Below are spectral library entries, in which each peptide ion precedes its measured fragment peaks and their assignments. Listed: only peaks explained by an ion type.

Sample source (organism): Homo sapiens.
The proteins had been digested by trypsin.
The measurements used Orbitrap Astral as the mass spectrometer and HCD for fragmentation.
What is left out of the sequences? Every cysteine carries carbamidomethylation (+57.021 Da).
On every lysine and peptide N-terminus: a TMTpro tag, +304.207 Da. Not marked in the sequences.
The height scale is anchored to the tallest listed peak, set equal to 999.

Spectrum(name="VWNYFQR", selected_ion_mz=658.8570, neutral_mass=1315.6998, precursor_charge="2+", mass=[120.080, 136.075, 175.118, 286.150, 303.179, 305.215, 376.287, 404.283, 613.317, 704.404, 727.345, 867.478, 896.398], ab=[389, 667, 945, 248, 257, 234, 200, 999, 291, 518, 210, 205, 271], ann=["imm. F", "imm. Y", "y1", "y2-NH3", "y2", "tag ion", "a1", "b1", "y4", "b3", "y5", "b4", "y6-NH3"])
Estimated confidence: almost certain

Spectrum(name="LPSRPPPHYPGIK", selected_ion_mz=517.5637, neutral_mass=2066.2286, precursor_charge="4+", mass=[110.071, 136.075, 305.213, 359.742, 379.743, 451.318, 525.326, 593.854, 621.425, 675.388, 718.482, 752.425], ab=[524, 490, 125, 564, 275, 395, 289, 999, 171, 225, 350, 160], ann=["imm. H", "imm. Y", "tag ion", "y4(2+)", "b4(2+)", "y1", "b7(2+)", "b8(2+)", "y3", "b9(2+)", "y4", "b11(2+)"])
Estimated confidence: almost certain

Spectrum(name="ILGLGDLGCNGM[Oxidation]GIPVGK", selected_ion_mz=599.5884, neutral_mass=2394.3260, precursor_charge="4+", mass=[286.139, 305.214, 352.735, 390.302, 418.300, 451.319, 508.339, 531.382, 588.402, 607.412, 704.462, 758.504, 873.538, 986.615, 1043.644], ab=[93, 89, 458, 129, 451, 329, 571, 218, 400, 205, 999, 217, 799, 93, 101], ann=["internal-LGD", "tag ion", "y4(2+)", "a1", "b1", "y1", "y2", "b2", "b3", "y3", "y4", "b5", "b6", "b7", "b8"])
Estimated confidence: almost certain

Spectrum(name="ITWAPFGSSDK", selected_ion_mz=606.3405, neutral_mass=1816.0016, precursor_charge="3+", mass=[120.080, 159.092, 217.133, 245.127, 302.149, 305.213, 390.307, 418.297, 451.318, 491.348, 501.333, 519.344, 521.281, 566.346, 653.379, 677.427, 687.411, 705.422, 740.414, 748.469, 776.462, 797.434, 926.502, 944.496, 1041.552], ab=[158, 149, 651, 156, 226, 141, 77, 451, 624, 86, 140, 613, 218, 398, 244, 213, 234, 514, 109, 114, 999, 411, 66, 132, 70], ann=["imm. F", "imm. W", "internal-PF-CO", "internal-PF", "internal-PFG", "tag ion", "a1", "b1", "y1", "a2", "b2-H2O", "b2", "y7(2+)", "y2", "y3", "a3", "b3-H2O", "b3", "y4", "a4", "b4", "y5", "y6-H2O", "y6", "y7"])
Estimated confidence: almost certain